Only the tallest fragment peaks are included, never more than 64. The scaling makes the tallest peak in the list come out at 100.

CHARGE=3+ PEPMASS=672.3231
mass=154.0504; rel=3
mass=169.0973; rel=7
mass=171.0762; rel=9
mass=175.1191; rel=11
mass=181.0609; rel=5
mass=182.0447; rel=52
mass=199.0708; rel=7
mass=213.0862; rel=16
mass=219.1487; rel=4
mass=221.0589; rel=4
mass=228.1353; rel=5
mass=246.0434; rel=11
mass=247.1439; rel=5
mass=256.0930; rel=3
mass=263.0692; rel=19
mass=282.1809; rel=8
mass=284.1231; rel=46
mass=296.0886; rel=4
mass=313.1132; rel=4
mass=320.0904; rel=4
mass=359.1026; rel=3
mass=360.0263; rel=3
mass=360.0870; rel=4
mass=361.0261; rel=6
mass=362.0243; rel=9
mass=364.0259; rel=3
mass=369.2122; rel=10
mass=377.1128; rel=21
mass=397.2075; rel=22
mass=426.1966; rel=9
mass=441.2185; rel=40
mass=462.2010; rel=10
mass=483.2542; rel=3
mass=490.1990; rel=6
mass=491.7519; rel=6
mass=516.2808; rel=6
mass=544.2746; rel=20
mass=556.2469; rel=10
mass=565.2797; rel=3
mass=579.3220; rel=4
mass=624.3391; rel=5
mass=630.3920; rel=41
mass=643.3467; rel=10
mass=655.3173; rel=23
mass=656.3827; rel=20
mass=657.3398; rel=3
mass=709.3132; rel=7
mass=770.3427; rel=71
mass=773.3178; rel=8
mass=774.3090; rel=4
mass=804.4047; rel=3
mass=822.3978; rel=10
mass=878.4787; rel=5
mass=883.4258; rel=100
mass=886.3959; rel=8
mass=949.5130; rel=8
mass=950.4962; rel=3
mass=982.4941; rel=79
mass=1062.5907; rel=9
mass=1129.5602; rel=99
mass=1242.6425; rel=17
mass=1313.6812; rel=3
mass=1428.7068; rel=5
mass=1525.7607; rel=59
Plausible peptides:
- DM(ox)GGLPDALFVIDVDHER (prob. 99%)
Monoisotopic mass: 2013.9466 Da
Intensity explained: 76%
Protein's organism: Pseudomonas aeruginosa
Observed mass: 2013.947 Da
Order not fixed by the main ion series: D1-M2, H16-E17
Matched peaks:
- 175.1191: y(1)+
- 199.0708: b(2)-CH4SO+
- 213.0862: PD internal
- 219.1487: FV-CO internal
- 228.1353: GGL internal
- 247.1439: FV internal
- 256.0930: b(3)-CH4SO+
- 263.0692: b(2)+
- 284.1231: PDA internal
- 313.1132: b(4)-CH4SO+
- 320.0904: b(3)+
- 359.1026: b(4)-H2O+
- 377.1128: b(4)+
- 397.2075: LPDA internal
- 426.1966: b(5)-CH4SO+
- 441.2185: y(3)+
- 462.2010: a(5)+
- 490.1990: b(5)+
- 491.7519: y(8)++
- 544.2746: PDALF internal
- 556.2469: y(4)+
- 565.2797: y(9)++
- 643.3467: PDALFV internal
- 655.3173: y(5)+
- 657.3398: y(11)++
- 709.3132: b(8)-CH4SO+
- 770.3427: y(6)+
- 773.3178: b(8)+
- 774.3090: b(8)+ iso1
- 822.3978: b(9)-CH4SO+
- 883.4258: y(7)+
- 886.3959: b(9)+
- 982.4941: y(8)+
- 1129.5602: y(9)+
- 1242.6425: y(10)+
- 1313.6812: y(11)+
- 1428.7068: y(12)+
- 1525.7607: y(13)+

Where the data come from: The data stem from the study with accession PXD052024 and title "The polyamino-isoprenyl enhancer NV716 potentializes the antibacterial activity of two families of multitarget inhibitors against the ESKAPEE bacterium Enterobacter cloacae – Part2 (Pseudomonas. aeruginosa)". Sample from Pseudomonas aeruginosa BWHPSA046. Target proteins of the cyclophostin/cyclipostin analog inhibitor probe CyC32yne were captured from a total lysate of Pseudomonas aeruginosa PAO1 by click-chemistry activity-based protein profiling. Probe-treated lysate was compared with a DMSO control lysate by label-free proteomics. Sample details: strain: PAO1; material: total cell lysate; extract: streptavidin enrichment of desthiobiotin-clicked proteins. The digestion used trypsin. The experiment used Q Exactive Plus as its mass spectrometer. Peaks come from MaxQuant's processed lists, in which most multiply charged fragments are given as 1+.